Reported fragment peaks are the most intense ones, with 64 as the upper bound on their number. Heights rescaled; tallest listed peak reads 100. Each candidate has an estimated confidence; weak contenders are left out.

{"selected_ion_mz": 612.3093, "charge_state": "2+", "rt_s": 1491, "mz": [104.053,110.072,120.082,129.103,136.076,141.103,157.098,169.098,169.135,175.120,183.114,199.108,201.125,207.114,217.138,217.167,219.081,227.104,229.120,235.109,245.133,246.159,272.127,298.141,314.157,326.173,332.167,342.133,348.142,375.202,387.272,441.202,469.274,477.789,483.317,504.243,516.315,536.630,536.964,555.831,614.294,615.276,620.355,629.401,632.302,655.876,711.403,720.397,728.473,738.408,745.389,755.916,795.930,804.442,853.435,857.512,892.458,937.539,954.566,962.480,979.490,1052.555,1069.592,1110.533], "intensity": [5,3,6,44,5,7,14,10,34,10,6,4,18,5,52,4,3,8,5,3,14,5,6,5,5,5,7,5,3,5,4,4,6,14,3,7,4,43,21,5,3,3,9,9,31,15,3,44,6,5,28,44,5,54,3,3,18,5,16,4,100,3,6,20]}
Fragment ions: 104.053: imm(M); 120.082: imm(F); 175.120: y1; 217.138: a2; 245.133: b2; 246.159: y2; 314.157: b3-18; 332.167: b3; 375.202: y3; 504.243: y4; 614.294: y5-18; 615.276: y5-17; 632.302: y5; 745.389: y6; 892.458: y7; 979.490: y8; 1110.533: y9
Putative peptide: IMSFIQEEAR
ID confidence: very high, 99%
Other possibilities: n/a
PTMs: none
Theoretical neutral mass: 1222.6016 Da
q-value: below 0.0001
Species: Acididesulfobacillus acetoxydans
Measured neutral mass: 1222.604 Da

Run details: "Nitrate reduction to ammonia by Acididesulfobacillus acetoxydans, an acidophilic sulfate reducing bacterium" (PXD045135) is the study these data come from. The sample was taken from Acididesulfobacillus acetoxydans. The sample: strain: DSM 29876; material: cells; medium: anoxic basal medium with glycerol and yeast extract; time: mid-exponential phase; treatment: nitrate as electron acceptor (20 mM nitrate). Digestion protease: trypsin. The peptide ions were fragmented by HCD; the mass spectrometer was Orbitrap Exploris 480.